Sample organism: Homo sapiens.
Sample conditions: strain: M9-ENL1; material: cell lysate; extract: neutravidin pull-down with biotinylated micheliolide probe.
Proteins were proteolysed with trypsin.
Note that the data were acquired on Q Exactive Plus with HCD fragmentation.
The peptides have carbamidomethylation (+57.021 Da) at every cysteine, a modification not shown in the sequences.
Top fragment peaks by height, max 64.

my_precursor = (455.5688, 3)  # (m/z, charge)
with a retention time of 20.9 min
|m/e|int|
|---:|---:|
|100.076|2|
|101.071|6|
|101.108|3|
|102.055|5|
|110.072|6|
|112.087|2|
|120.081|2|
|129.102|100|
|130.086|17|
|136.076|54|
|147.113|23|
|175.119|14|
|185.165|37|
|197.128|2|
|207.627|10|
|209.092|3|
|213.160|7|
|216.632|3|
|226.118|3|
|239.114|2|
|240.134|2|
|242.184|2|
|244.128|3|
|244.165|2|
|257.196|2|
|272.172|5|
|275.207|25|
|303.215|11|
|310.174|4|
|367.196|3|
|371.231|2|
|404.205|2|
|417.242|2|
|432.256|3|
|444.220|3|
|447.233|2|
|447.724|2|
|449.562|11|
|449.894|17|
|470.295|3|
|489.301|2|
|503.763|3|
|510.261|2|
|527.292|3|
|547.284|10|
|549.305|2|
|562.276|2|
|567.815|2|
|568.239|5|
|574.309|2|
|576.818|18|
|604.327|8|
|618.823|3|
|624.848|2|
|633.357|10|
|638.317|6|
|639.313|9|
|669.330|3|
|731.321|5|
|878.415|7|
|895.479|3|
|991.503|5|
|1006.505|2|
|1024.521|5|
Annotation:
y(1)+: 175.119
y(2)+: 303.215
y(3)+: 432.256
y(3)++: 216.632
y(4)+: 547.284
y(8)++: 562.276
y(9)++: 618.823
b(4)+: 527.292
y(3)-H2O++: 207.627
b(4)-NH3+: 510.261
b(5)-NH3+: 638.317
a(1)+: 101.071
parent-H2O+++: 449.562
parent-NH3+++: 449.894
imm. K: 101.108
imm. E: 102.055
imm. R-NH3: 112.087
imm. Y: 136.076
Sequence: QLREQYDEKR (prob. 99%)
Calculated monoisotopic mass: 1363.6844 Da | Error: +0.1 ppm | Intensity explained: 32% | Cleavages seen: 7 of 9 | Taxon: Homo sapiens | Measured neutral mass: 1363.685 Da